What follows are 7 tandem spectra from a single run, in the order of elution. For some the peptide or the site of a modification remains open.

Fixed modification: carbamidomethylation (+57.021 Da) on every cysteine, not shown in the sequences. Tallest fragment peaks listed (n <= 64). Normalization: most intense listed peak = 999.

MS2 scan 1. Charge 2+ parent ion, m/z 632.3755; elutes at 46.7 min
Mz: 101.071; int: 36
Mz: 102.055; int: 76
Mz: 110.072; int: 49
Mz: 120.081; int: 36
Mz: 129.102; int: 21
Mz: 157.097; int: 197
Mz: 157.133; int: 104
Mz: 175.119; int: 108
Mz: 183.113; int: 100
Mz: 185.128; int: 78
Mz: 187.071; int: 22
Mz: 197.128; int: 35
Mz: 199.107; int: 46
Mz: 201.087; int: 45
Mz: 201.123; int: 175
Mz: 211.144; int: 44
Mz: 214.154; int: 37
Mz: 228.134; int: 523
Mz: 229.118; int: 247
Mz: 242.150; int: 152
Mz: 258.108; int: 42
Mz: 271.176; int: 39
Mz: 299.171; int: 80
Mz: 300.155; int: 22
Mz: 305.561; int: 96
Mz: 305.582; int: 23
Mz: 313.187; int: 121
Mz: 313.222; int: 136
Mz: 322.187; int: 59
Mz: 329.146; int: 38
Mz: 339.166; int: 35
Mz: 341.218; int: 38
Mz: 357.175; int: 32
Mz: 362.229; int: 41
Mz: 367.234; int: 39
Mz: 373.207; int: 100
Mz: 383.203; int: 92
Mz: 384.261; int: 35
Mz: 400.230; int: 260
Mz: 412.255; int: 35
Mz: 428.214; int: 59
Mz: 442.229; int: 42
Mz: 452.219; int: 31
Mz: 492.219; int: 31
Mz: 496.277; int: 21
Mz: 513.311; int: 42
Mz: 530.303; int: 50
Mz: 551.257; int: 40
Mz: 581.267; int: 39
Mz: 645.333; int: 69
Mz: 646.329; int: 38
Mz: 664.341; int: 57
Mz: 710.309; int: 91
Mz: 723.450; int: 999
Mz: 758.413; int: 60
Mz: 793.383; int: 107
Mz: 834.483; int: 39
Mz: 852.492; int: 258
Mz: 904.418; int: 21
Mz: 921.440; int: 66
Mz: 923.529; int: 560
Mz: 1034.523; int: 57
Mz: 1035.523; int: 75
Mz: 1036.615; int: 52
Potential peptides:
  VGAIAEPLLPGAR, 99%
Modified residues: none
Precursor mass error: +1.4 ppm
Matched intensity: 63%
Protein match: Eosinophil peroxidase (Epx, P49290)
Peak labels: y1 (175.119) | y4 (400.230) | y5 (513.311) | y7 (723.450) | y7(2+) (362.229) | y8 (852.492) | y9 (923.529) | y10 (1036.615) | b2 (157.097) | b3 (228.134) | b4 (341.218) | b5 (412.255) | y4-NH3 (383.203) | y8-H2O (834.483) | a2 (129.102) | a4 (313.222) | a5 (384.261) | internal AI-CO (157.133) | internal AI (185.128) | internal AE (201.087) | internal PL (211.144) | internal GAI (242.150) | internal GAIA (313.187) | immonium E (102.055)

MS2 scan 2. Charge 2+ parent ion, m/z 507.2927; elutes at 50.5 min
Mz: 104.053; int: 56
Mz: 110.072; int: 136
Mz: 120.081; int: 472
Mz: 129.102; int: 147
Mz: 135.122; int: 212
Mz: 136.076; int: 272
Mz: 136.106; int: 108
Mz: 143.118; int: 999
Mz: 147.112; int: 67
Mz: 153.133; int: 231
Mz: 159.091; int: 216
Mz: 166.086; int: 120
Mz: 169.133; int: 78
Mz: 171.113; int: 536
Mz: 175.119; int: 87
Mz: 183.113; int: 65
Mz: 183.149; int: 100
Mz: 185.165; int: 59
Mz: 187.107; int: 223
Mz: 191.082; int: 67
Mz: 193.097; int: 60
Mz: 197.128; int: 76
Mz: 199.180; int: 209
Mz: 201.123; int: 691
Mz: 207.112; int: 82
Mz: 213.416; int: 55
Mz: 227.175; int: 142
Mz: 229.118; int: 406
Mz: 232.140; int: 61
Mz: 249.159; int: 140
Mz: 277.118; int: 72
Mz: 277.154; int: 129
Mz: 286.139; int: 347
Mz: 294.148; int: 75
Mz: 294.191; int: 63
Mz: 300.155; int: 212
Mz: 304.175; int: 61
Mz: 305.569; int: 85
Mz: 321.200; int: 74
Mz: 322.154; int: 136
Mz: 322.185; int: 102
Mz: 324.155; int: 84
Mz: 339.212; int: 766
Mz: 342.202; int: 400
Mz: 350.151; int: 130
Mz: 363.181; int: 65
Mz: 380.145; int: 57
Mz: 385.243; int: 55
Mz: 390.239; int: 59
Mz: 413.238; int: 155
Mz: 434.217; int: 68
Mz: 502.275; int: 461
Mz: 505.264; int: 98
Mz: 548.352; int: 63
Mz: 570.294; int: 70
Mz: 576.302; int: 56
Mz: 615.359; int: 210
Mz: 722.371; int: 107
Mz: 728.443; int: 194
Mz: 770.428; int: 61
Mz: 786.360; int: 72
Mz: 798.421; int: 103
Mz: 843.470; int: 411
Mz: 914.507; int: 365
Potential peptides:
  VADLLYWK(+6), 99%
Modified residues: a heavy SILAC label on K8
Precursor mass error: +1.9 ppm
Matched intensity: 72%
Protein match: Reticulon-2 (Rtn2, O70622)
Peak labels: y1 (153.133) | y2 (339.212) | y3 (502.275) | y4 (615.359) | y5 (728.443) | y6 (843.470) | y7 (914.507) | b2 (171.113) | b3 (286.139) | y1-H2O (135.122) | y1-NH3 (136.106) | y2-H2O (321.200) | y2-NH3 (322.185) | a2 (143.118) | internal LL-CO (199.180) | internal DL-CO (201.123) | internal LL (227.175) | internal DL (229.118) | internal LY-CO (249.159) | internal LY (277.154) | internal ADL (300.155) | internal YW-CO (322.154) | internal DLL (342.202) | internal YW (350.151) | internal LLY (390.239) | internal ADLL (413.238) | internal DLLY (505.264) | immonium Y (136.076) | immonium W (159.091)

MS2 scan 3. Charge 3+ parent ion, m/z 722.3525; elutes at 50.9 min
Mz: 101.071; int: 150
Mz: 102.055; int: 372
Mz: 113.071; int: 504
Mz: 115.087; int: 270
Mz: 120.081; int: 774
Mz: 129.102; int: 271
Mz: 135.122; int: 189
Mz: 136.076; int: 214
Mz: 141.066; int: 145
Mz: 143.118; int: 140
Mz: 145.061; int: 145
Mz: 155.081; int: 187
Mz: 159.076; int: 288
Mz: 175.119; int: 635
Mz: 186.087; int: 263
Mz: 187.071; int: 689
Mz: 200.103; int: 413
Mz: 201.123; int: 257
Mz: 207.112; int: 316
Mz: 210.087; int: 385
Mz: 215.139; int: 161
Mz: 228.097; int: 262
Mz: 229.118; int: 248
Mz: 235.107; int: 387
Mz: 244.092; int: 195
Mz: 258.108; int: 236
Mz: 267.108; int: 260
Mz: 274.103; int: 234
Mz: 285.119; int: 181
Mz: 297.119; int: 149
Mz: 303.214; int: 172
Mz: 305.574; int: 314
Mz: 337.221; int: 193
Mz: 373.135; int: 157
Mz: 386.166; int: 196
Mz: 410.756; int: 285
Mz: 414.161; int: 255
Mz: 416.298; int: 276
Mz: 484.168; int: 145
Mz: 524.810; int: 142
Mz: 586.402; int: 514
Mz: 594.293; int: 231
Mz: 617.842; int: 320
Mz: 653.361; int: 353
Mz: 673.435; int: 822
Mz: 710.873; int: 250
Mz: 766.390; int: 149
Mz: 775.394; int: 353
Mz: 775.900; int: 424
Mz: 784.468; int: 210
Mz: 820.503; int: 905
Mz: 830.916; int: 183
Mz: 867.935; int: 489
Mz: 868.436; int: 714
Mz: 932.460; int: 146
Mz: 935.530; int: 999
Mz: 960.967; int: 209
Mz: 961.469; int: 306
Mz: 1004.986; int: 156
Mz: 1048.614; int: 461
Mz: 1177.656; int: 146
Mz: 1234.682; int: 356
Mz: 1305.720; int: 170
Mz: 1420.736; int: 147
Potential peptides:
  R(cit)SGEGQEDAGELDFSGLLKR, 99%
Modified residues: citrullination on R1
Precursor mass error: -1.8 ppm
Matched intensity: 77%
Protein match: Myosin-binding protein C, slow-type (Mybpc1, A0A571BEN1)
Peak labels: y1 (175.119) | y2 (303.214) | y3 (416.298) | y5 (586.402) | y6 (673.435) | y6(2+) (337.221) | y7 (820.503) | y7(2+) (410.756) | y8 (935.530) | y9 (1048.614) | y9(2+) (524.810) | y10 (1177.656) | y11 (1234.682) | y11(2+) (617.842) | y12 (1305.720) | y12(2+) (653.361) | y13 (1420.736) | y13(2+) (710.873) | y14(2+) (775.394) | y16(2+) (867.935) | y17(2+) (932.460) | y18(2+) (960.967) | y14-H2O(2+) (766.390) | y15-NH3(2+) (830.916) | b2-NH3 (228.097) | b3-NH3 (285.119) | b4-NH3 (414.161) | internal SG (145.061) | internal GE-CO (159.076) | internal GQ (186.087) | internal GE (187.071) | internal LD-CO (201.123) | internal FS-CO (207.112) | internal LD (229.118) | internal FS (235.107) | internal GEG (244.092) | internal QE (258.108) | internal SGE (274.103) | internal QED (373.135) | immonium Q (101.071) | immonium E (102.055) | immonium F (120.081) | y14(2+) isotope (775.900) | y16(2+) isotope (868.436) | y18(2+) isotope (961.469)

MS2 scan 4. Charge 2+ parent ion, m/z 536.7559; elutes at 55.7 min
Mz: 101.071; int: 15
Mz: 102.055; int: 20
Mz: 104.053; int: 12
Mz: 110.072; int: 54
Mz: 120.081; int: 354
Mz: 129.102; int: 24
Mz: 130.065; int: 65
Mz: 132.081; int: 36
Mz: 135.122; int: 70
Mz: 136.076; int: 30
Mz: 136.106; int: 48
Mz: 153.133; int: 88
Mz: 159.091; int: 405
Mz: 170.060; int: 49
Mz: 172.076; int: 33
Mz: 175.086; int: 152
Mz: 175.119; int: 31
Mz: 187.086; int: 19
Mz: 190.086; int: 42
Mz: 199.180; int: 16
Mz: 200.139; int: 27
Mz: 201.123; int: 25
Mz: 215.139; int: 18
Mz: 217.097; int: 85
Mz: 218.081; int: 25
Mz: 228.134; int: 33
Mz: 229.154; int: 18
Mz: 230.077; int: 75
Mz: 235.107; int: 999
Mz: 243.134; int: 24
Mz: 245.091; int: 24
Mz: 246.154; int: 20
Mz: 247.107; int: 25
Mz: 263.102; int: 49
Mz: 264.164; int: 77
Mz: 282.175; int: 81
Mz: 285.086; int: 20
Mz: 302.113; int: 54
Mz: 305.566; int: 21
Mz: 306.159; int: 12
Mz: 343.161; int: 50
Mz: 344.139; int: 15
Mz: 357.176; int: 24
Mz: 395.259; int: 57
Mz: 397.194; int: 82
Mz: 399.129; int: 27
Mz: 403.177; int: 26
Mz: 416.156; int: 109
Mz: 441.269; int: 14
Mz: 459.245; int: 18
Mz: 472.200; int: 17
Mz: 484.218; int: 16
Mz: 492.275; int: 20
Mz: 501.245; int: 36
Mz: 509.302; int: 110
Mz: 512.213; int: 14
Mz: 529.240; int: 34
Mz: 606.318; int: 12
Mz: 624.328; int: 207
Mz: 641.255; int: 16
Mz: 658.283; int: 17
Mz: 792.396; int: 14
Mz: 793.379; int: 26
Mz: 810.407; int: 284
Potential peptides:
  DFWDNLEK(+6), 99%
Modified residues: a heavy SILAC label on K8
Precursor mass error: +0.4 ppm
Matched intensity: 77%
Protein match: Apolipoprotein A-I (Apoa1, Q00623)
Peak labels: y1 (153.133) | y2 (282.175) | y3 (395.259) | y4 (509.302) | y5 (624.328) | y6 (810.407) | b2 (263.102) | y1-H2O (135.122) | y1-NH3 (136.106) | y2-H2O (264.164) | y4-NH3 (492.275) | y5-H2O (606.318) | y6-H2O (792.396) | y6-NH3 (793.379) | y6-NH3(2+) (397.194) | b2-H2O (245.091) | a2 (235.107) | internal NL-CO (200.139) | internal LE-CO (215.139) | internal NL (228.134) | internal DN (230.077) | internal LE (243.134) | internal WD (302.113) | internal DNL (343.161) | internal NLE (357.176) | internal WDN (416.156) | internal DNLE (472.200) | internal WDNL (529.240) | immonium E (102.055) | immonium F (120.081) | immonium W (159.091)

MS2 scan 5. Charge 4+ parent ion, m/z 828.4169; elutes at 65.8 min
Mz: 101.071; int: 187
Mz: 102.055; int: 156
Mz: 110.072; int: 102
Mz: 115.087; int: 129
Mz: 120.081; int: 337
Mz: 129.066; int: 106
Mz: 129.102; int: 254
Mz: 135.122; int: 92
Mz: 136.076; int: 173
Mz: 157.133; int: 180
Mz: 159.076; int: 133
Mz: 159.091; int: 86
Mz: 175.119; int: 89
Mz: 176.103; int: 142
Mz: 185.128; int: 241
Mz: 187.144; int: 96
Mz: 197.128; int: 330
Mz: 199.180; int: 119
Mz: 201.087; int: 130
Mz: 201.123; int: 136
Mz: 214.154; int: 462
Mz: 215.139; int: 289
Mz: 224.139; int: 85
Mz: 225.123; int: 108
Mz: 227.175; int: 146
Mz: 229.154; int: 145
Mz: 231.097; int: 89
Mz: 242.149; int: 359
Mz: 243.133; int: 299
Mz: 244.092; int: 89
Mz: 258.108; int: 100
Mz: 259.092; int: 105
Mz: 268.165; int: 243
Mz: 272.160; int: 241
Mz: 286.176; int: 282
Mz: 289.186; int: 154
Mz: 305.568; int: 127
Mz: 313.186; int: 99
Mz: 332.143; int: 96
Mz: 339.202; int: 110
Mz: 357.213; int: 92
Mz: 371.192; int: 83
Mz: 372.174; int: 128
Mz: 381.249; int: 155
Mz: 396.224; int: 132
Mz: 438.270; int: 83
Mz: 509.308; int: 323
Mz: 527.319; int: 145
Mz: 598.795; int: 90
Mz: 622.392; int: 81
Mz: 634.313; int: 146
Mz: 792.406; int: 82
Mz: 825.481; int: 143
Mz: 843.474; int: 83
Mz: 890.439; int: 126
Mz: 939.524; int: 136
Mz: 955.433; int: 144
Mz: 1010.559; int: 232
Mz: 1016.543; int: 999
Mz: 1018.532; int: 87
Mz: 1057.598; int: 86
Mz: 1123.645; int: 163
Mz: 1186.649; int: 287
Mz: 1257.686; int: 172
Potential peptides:
  QIDQEKSELQASLEEAEASLEHEEGKILR(cit), 30%
  QIDQEKSELQASLEEAEASLEHEEGKILR with an M+1 precursor, 5%
  none of these, 65%
The 1 Da shift has two readings: isotope or deamidation.
Peak labels (top candidate): y1 (176.103) | y2 (289.186) | y9(3+) (371.192) | b2 (242.149) | y1-NH3 (159.076) | y2-NH3 (272.160) | b2-H2O (224.139) | b2-NH3 (225.123) | a1 (101.071) | a2 (214.154) | immonium E (102.055) | immonium H (110.072)

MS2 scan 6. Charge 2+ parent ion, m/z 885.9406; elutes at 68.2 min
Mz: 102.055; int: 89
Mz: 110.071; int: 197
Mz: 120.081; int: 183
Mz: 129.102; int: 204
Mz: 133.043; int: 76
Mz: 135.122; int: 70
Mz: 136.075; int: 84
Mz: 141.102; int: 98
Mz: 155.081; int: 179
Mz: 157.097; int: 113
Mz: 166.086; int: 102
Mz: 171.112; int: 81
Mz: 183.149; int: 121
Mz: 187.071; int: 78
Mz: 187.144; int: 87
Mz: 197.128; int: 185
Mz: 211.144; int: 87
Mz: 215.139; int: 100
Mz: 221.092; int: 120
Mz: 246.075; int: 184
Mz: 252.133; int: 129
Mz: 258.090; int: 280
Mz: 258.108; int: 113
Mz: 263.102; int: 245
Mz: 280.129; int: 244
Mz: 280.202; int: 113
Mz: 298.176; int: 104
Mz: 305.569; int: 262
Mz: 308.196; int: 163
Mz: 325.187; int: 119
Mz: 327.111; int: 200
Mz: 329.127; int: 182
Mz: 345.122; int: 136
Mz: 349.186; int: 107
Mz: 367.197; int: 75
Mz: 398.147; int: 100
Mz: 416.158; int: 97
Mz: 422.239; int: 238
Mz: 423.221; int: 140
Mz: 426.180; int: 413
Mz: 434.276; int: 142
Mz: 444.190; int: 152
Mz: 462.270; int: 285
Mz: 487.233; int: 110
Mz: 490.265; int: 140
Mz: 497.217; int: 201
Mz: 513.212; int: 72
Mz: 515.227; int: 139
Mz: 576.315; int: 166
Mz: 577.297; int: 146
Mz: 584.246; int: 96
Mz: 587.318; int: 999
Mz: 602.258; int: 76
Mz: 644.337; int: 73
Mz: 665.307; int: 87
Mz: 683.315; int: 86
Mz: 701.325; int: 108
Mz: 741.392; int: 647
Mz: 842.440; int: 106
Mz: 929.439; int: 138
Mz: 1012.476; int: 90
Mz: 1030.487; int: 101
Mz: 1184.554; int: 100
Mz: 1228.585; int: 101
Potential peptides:
  APCSVSVLDTPGPPINF, 99%
Modified residues: only the fixed ones
Precursor mass error: +0.5 ppm
Matched intensity: 67%
Protein match: Titin (Ttn, A2ASS6)
Peak labels: y1 (166.086) | y2 (280.129) | y4 (490.265) | y5 (587.318) | y6 (644.337) | y7 (741.392) | y8 (842.440) | b3 (329.127) | b4 (416.158) | b5 (515.227) | b6 (602.258) | b7 (701.325) | b9 (929.439) | b10 (1030.487) | b12 (1184.554) | y2-NH3 (263.102) | b4-H2O (398.147) | b5-H2O (497.217) | b6-H2O (584.246) | b7-H2O (683.315) | b10-H2O (1012.476) | a2 (141.102) | a5 (487.233) | internal PG (155.081) | internal PI-CO (183.149) | internal PI (211.144) | internal PGP (252.133) | internal PC (258.090) | internal PPI (308.196) | internal PIN (325.187) | internal PCS-H2O (327.111) | internal PCS (345.122) | internal PGPP (349.186) | internal PPIN (422.239) | internal PCSV (444.190) | internal PGPPI (462.270) | internal PGPPIN (576.315) | immonium F (120.081) | immonium C(cam) (133.043)

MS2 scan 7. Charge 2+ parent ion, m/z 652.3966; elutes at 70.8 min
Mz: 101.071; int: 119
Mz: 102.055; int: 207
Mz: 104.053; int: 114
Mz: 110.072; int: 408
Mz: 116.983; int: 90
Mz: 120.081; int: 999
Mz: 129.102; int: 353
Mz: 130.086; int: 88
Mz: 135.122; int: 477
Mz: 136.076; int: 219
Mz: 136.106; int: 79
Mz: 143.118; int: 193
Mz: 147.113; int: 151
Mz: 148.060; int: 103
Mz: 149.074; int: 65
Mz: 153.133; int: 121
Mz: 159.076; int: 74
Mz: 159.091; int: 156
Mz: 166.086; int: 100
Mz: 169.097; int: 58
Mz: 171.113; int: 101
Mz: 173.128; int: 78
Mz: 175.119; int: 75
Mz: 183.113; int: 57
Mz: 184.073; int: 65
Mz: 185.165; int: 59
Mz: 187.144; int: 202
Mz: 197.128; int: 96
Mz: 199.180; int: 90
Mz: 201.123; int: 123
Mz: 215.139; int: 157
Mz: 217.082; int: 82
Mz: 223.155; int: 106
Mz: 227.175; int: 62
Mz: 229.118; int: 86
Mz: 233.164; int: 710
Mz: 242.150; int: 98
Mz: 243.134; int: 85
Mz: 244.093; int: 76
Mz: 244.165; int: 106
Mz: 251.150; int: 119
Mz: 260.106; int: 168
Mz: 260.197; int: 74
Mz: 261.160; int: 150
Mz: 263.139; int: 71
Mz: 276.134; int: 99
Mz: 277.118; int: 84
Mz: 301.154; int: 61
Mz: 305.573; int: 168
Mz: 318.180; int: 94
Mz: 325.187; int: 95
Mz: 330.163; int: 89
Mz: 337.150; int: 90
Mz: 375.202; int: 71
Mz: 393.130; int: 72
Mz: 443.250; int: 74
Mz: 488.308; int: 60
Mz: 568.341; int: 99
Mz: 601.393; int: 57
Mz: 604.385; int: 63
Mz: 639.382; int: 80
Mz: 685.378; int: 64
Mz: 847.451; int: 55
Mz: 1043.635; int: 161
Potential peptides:
  FISEIIIEVLK, 80%
  none of these, 20%
Peak labels: y1 (147.113) | y2 (260.197) | y4 (488.308) | y5 (601.393) | y9 (1043.635) | b2 (261.160) | y1-H2O (129.102) | y1-NH3 (130.086) | a2 (233.164) | internal ISE (330.163) | internal ISEI (443.250) | immonium E (102.055) | immonium F (120.081)

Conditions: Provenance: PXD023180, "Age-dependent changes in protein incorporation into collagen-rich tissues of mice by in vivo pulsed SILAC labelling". The sample originates from Mus musculus. Bone/cartilage: DTT/IAA, 4 M GuHCl, trypsin; plasma and cryomilled skin: urea/SDS extraction, methanol/chloroform precipitation, trypsin; C18 SPE. Nano-LC (50 cm EASY-Spray, 60 min gradient) on Orbitrap Fusion Lumos or Q Exactive HF. Protease used: trypsin. The fragments were produced by HCD.